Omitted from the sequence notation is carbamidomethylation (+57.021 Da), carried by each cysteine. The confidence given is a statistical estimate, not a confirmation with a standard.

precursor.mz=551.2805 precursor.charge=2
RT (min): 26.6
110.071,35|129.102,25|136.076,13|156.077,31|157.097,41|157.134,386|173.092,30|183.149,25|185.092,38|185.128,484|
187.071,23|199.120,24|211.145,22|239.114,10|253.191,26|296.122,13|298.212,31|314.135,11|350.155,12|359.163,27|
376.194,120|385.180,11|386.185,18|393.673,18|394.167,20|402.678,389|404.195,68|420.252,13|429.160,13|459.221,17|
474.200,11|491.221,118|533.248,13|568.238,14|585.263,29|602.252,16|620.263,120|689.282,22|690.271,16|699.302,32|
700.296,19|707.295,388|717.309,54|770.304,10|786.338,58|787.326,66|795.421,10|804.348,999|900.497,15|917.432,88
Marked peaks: 376.194 y3 +RNS, 491.221 y4 +D, 620.263 y5 +E, 707.295 y6 +S, 804.348 y7 +P, 402.678 y7++, 917.432 y8 +L, 459.221 y8++, 185.128 b2 +AL, 298.212 b3 +L, 359.163 y3-NH3, 602.252 y5-H2O, 689.282 y6-H2O, 690.271 y6-NH3, 786.338 y7-H2O, 787.326 y7-NH3, 393.673 y7-H2O++, 394.167 y7-NH3++, 157.134 a2, 157.097 internal-PS-CO, 183.149 internal-LP-CO, 185.092 internal-PS, 211.145 internal-LP, 296.122 internal-PSE-H2O, 314.135 internal-PSE, 429.160 internal-PSED, 585.263 internal-PSEDR, 699.302 internal-PSEDRN
Assignment: ALLPSEDRNS
Assignment confidence: 99%
Modified residues: none
Formula: C45H76N14O18
Mass error: +0.2 ppm
Explained intensity: 88%
Neutral mass: 1100.546 Da

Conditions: Experimental condition: run type: standard. MS/MS fragmentation: HCD. The sample consists of synthetic peptides.